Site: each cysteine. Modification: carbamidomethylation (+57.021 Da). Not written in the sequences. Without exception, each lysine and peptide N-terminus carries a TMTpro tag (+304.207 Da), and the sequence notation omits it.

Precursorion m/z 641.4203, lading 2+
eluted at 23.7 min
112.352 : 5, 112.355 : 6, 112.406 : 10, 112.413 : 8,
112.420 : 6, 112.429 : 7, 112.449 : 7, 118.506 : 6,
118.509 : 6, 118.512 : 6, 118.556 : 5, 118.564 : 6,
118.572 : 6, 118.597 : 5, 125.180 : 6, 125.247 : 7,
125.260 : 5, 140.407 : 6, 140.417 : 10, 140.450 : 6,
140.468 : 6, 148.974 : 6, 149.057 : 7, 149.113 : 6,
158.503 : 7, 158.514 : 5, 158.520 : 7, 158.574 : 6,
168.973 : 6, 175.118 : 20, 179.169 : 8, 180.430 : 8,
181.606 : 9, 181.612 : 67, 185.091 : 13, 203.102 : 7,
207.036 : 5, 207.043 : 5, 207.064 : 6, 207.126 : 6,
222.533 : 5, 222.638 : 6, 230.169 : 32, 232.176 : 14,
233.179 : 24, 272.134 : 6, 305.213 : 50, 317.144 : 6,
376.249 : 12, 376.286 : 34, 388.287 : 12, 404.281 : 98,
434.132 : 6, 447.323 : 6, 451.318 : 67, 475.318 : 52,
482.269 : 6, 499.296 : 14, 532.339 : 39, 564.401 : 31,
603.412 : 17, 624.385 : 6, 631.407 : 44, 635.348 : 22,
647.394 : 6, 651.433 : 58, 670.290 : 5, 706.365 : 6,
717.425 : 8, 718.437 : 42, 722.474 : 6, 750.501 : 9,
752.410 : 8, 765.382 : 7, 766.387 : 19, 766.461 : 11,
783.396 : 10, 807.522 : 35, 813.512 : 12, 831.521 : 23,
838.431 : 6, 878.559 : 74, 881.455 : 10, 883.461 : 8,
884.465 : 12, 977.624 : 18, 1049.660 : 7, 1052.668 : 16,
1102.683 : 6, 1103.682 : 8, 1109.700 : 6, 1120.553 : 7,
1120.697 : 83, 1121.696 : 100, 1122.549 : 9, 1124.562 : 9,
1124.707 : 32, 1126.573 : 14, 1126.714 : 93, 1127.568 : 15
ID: VAGVSLK (prob. 0.55) or VAGSVLK (prob. 0.20)
The order of two neighbouring residues is in doubt.
Observed mass: 1280.826 Da
Explained peaks for the leading candidate: 451.318 (y1 +K), 564.401 (y2 +L), 651.433 (y3 +S), 750.501 (y4 +V), 807.522 (y5 +G), 878.559 (y6 +A), 404.281 (b1 +V), 475.318 (b2 +A), 532.339 (b3 +G), 631.407 (b4 +V), 718.437 (b5 +S), 831.521 (b6 +L), 813.512 (b6-H2O), 376.286 (a1), 447.323 (a2), 603.412 (a4), 305.213 (cleaved tag)

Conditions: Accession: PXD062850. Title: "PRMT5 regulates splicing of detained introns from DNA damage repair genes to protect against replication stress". Sample species: Homo sapiens. Sample details: material: Merkel cell carcinoma cells. The proteins underwent trypsin digestion. Spectra from Orbitrap Eclipse, fragmentation method HCD.